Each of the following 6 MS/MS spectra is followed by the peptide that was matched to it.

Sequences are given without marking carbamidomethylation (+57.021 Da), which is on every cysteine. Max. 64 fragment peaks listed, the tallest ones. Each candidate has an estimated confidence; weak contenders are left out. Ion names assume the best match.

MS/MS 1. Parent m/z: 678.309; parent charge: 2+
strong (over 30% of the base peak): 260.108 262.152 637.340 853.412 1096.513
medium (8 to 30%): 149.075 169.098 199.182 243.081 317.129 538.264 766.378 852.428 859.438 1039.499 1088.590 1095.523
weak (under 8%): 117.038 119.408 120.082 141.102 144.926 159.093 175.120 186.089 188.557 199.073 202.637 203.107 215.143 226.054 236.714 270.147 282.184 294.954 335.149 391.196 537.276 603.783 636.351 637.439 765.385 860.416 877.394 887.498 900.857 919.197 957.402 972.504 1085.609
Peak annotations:
175.120	y1 +R
262.152	y2 +S
391.196	y3 +Q(+0.98)
538.264	y4 +F
637.340	y5 +V
766.378	y6 +E
853.412	y7 +S
1039.499	y8 +W
1096.513	y9 +G
260.108	b2 +MQ
317.129	b3 +G
603.783	y10-H2O(2+)
243.081	b2-NH3
186.089	int QG
120.082	immonium F
159.093	immonium W
Best candidate: MQGWSEVFQ(+0.98)SR
Est. probability: 0.99
Also possible: none
PTMs: deamidation on Q9
Bonds covered: 9 of 10
Observed mass: 1354.603 Da

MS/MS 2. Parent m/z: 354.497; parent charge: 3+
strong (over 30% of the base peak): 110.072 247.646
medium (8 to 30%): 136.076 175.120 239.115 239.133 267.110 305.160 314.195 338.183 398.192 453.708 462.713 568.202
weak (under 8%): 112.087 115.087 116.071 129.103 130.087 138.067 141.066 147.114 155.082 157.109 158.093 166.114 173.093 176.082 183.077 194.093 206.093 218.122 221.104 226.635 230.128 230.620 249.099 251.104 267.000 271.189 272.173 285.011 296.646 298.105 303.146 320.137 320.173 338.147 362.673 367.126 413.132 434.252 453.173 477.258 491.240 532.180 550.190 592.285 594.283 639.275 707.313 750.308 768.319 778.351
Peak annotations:
175.120	y1 +R
166.114	y2(2+) +R
247.646	y3(2+) +Y
305.160	y4(2+) +D
362.673	y5(2+) +N(+0.98)
398.192	y6(2+) +A
462.713	y7(2+) +E
267.110	b2 +HE
338.147	b3 +A
453.173	b4 +N(+0.98)
568.202	b5 +D
157.109	y1-H2O
158.093	y1-NH3
314.195	y2-NH3
477.258	y3-NH3
239.133	y3-NH3(2+)
592.285	y4-NH3
296.646	y4-NH3(2+)
707.313	y5-NH3
778.351	y6-NH3
453.708	y7-H2O(2+)
249.099	b2-H2O
320.137	b3-H2O
550.190	b5-H2O
239.115	a2
320.173	int YR
110.072	immonium H
112.087	immonium R-NH3
136.076	immonium Y
Best candidate: HEAN(+0.98)DYRR
Est. probability: 0.99
Also possible: none
PTMs: deamidation on N4
Bonds covered: 7 of 7
Observed mass: 1060.469 Da

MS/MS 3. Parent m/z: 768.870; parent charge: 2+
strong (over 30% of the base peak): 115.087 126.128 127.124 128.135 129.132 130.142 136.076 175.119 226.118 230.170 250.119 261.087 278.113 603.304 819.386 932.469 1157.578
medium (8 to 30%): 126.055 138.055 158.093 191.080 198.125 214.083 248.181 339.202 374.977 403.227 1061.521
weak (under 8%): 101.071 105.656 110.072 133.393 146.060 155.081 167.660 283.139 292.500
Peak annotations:
175.119	y1 +R
403.227	y3 +VE
603.304	y5 +AE
819.386	y7 +SE
932.469	y8 +L
1157.578	y10 +PQ
278.113	b2 +NY
158.093	y1-NH3
261.087	b2-NH3
250.119	a2
198.125	int PQ-CO
226.118	int PQ
339.202	int PQL
101.071	immonium Q
136.076	immonium Y
Best candidate: NYTPQLSEAEVER isolated at M+1
Est. probability: 0.90
Also possible: none
PTMs: none
Bonds covered: 7 of 12
Observed mass: 1535.725 Da (M+1 peak)

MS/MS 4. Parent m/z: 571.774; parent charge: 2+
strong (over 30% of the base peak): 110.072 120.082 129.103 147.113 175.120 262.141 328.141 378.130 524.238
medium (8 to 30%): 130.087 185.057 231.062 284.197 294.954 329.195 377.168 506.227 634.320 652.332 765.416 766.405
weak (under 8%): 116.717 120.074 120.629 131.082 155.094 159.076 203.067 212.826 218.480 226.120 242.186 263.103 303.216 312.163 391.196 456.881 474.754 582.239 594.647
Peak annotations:
147.113	y1 +K
262.141	y2 +D
377.168	y3 +D
524.238	y4 +F
652.332	y5 +K
765.416	y6 +L
231.062	b2 +DD
378.130	b3 +F
129.103	y1-H2O
130.087	y1-NH3
506.227	y4-H2O
634.320	y5-H2O
203.067	a2
242.186	int LK
263.103	int DF
391.196	int KFD
120.082	immonium F
Best candidate: DDFLKFDDK
Est. probability: 0.99
Also possible: none
PTMs: none
Bonds covered: 7 of 8
Observed mass: 1141.533 Da

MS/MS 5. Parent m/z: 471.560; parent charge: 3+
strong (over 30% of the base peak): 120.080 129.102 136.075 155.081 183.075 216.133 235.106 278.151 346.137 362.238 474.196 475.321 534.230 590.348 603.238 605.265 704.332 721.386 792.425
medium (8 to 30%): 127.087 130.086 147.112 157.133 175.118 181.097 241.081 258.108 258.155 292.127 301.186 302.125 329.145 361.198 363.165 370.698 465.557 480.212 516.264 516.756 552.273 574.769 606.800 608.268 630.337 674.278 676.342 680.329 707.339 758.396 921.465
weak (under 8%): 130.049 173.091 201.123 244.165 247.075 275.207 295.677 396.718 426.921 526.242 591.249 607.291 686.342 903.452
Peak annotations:
147.112	y1 +K
275.207	y2 +K
362.238	y3 +S
475.321	y4 +I
590.348	y5 +D
295.677	y5(2+)
721.386	y6 +M
361.198	y6(2+)
792.425	y7 +A
396.718	y7(2+)
921.465	y8 +E
606.800	y10(2+) +YQ
130.049	b1 +(+42.01)-S
129.102	y1-H2O
130.086	y1-NH3
903.452	y8-H2O
516.264	y9-H2O(2+)
516.756	y9-NH3(2+)
183.075	b2-H2O
346.137	b3-H2O
474.196	b4-H2O
603.238	b5-H2O
674.278	b6-H2O
173.091	a2
465.557	parent-H2O(3+)
201.123	int IS
216.133	int SK
235.106	int AY
247.075	int MD
258.108	int QE
292.127	int YQ
329.145	int QEA
363.165	int AYQ
136.075	immonium Y
Best candidate: (+42.01)-SAYQEAMDISKK
Est. probability: 0.99
Also possible: none
PTMs: acetylation on the N-terminus
Bonds covered: 10 of 11
Observed mass: 1411.658 Da

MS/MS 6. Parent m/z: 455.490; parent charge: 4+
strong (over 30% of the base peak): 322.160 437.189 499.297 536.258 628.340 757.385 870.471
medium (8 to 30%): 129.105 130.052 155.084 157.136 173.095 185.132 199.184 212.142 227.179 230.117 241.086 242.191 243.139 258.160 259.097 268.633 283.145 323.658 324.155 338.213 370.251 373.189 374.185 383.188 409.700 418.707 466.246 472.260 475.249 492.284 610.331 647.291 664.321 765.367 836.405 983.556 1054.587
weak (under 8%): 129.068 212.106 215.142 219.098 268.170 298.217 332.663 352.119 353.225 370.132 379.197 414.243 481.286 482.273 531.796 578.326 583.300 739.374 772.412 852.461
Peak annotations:
322.160	y2 +M(+15.99)R
437.189	y3 +D
219.098	y3(2+)
536.258	y4 +V
268.633	y4(2+)
664.321	y5 +Q
332.663	y5(2+)
765.367	y6 +T
383.188	y6(2+)
836.405	y7 +A
418.707	y7(2+)
475.249	y8(2+) +L
531.796	y9(2+) +L
242.191	b2 +KL
370.251	b3 +Q
499.297	b4 +E
628.340	b5 +E
757.385	b6 +E
379.197	b6(2+)
870.471	b7 +L
983.556	b8 +L
492.284	b8(2+)
1054.587	b9 +A
578.326	b10(2+) +T
258.160	y2-CH4SO
373.189	y3-CH4SO
472.260	y4-CH4SO
647.291	y5-NH3
323.658	y5-H2O(2+)
374.185	y6-H2O(2+)
772.412	y7-CH4SO
409.700	y7-H2O(2+)
466.246	y8-H2O(2+)
353.225	b3-NH3
481.286	b4-H2O
482.273	b4-NH3
610.331	b5-H2O
739.374	b6-H2O
852.461	b7-H2O
155.084	int AT-H2O
157.136	int LA-CO
173.095	int AT
185.132	int LA
199.184	int LL-CO
212.106	int TQ-H2O
215.142	int EL-CO
227.179	int LL
230.117	int TQ
241.086	int EE-H2O
243.139	int EL
259.097	int EE
298.217	int LLA
414.243	int LATQ
Best candidate: KLQEEELLATQVDM(+15.99)R
Est. probability: 0.99
Also possible: none
PTMs: oxidation on M14
Bonds covered: 12 of 14
Observed mass: 1817.931 Da

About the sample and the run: In terms of species, the sample is from Homo sapiens. Enzyme: trypsin. Fragmentation technique: HCD.